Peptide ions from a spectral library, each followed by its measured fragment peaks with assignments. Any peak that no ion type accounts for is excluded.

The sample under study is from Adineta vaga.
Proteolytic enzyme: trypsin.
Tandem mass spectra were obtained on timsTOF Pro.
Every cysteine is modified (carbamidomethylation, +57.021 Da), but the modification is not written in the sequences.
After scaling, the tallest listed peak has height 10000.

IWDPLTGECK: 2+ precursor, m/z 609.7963
• 272.180 1147 [a(2)]
• 300.168 1137 [b(2)]
• 302.114 773 [int(WD)]
• 307.144 261 [y(2)]
• 415.199 977 [b(3)]
• 436.185 387 [y(3)]
• 448.150 251 [int(TGEC)]
• 493.213 440 [y(4)]
• 544.251 485 [y(9)-H2O 2+]
• 544.739 612 [y(9)-NH3 2+]
• 594.254 2751 [y(5)]
• 707.339 801 [y(6)]
• 804.391 10000 [y(7)]
• 902.389 378 [y(8)-NH3]
• 919.419 7046 [y(8)]
• 1087.486 276 [y(9)-H2O]
• 1105.498 706 [y(9)]
• 1106.501 801 [y(9) iso1]
Estimated probability: 99%

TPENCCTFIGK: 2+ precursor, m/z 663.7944
• 341.144 1432 [int(PEN)]
• 464.287 2423 [y(4)]
• 565.329 1188 [y(5)]
• 602.220 928 [b(5)]
• 613.272 9490 [y(10) 2+]
• 613.772 10000 [y(10) 2+ iso1]
• 654.801 866 [precursor-H2O 2+]
• 725.369 2211 [y(6)]
• 762.255 1086 [b(6)]
• 863.304 1582 [b(7)]
• 885.389 1275 [y(7)]
• 999.435 4657 [y(8)]
• 1128.483 3847 [y(9)]
Estimated probability: 99%

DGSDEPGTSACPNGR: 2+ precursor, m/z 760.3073
• 260.088 473 [b(3)]
• 346.187 288 [y(3)]
• 357.103 574 [b(4)-H2O]
• 375.116 1002 [b(4)]
• 414.198 279 [int(PGTSA)]
• 426.212 252 [y(4)-NH3]
• 443.174 241 [int(ACPN)]
• 443.235 3079 [y(4)]
• 486.150 1183 [b(5)-H2O]
• 499.727 366 [y(10)-H2O 2+]
• 504.159 4617 [b(5)]
• 508.733 5479 [y(10) 2+]
• 573.252 453 [y(11) 2+]
• 573.756 549 [y(11) 2+ iso1]
• 601.209 292 [b(6)]
• 603.269 2539 [y(5)]
• 665.283 504 [y(13)-H2O 2+]
• 674.304 1029 [y(6)]
• 744.309 259 [y(7)-NH3]
• 751.303 1000 [precursor-H2O 2+]
• 751.802 1230 [precursor-NH3 2+]
• 846.314 741 [b(9)]
• 862.382 1520 [y(8)]
• 899.349 268 [b(10)-H2O]
• 917.350 891 [b(10)]
• 919.417 1366 [y(9)]
• 998.441 444 [y(10)-H2O]
• 1016.457 10000 [y(10)]
• 1077.385 331 [b(11)]
• 1145.504 237 [y(11)]
• 1146.514 263 [y(11) iso1]
Estimated probability: 99%

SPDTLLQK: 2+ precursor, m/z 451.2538
• 383.154 1941 [b(4)-H2O]
• 407.738 7910 [y(7) 2+]
• 514.248 4155 [b(5)]
• 602.390 3840 [y(5)]
• 717.412 10000 [y(6)]
• 814.464 3459 [y(7)]
Estimated probability: 95%